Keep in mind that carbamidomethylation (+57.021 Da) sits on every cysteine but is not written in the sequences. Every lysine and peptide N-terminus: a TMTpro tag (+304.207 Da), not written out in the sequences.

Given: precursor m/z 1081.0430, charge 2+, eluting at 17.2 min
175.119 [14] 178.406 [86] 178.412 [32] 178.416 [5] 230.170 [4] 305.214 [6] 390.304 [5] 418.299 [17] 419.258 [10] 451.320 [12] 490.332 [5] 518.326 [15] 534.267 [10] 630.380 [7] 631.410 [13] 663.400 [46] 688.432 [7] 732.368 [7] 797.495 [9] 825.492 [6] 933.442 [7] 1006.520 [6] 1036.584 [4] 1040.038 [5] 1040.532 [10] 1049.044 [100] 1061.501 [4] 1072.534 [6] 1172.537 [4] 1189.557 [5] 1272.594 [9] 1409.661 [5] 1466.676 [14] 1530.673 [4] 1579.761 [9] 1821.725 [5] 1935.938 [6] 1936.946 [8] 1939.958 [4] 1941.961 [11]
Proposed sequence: NVLGHM(ox)QQGGSPTPFDR
ID confidence: 99%
Modifications: oxidation on M6; Elemental formula: C86[13C]7H146N26[15N]2O29S; Share of listed intensity explained: 51%; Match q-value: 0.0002; Precursor neutral mass: 2160.071 Da; Residues the ladder does not order: G9-S11, P12-T13, P14-D16
Fragment ions: 175.119: y1; 305.214: whole tag; 419.258: b1; 490.332: a2; 518.326: b2; 534.267: y4; 631.410: b3; 688.432: b4; 732.368: y6; 797.495: a5; 825.492: b5; 933.442: y9; 1036.584: b7-CH4SO; 1049.044: prec-CH4SO^2+; 1061.501: y10; 1072.534: prec-NH3^2+; 1172.537: y11-NH3; 1189.557: y11; 1272.594: y12-CH4SO; 1409.661: y13-CH4SO; 1466.676: y14-CH4SO; 1530.673: y14; 1579.761: y15-CH4SO

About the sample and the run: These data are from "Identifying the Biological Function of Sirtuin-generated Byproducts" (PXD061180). The material is from Homo sapiens. Experimental condition: strain: HCT116; material: cell lysate; extract: soluble fraction after 48-58 °C heat gradient; multiplexed treatments: water control, O-acetyl-ADP-ribose, ADP-ribose, nicotinamide, NAD, AMP (1 mM each). The peptides come from proteins digested with trypsin. Spectra were recorded on Orbitrap Fusion Lumos using HCD fragmentation.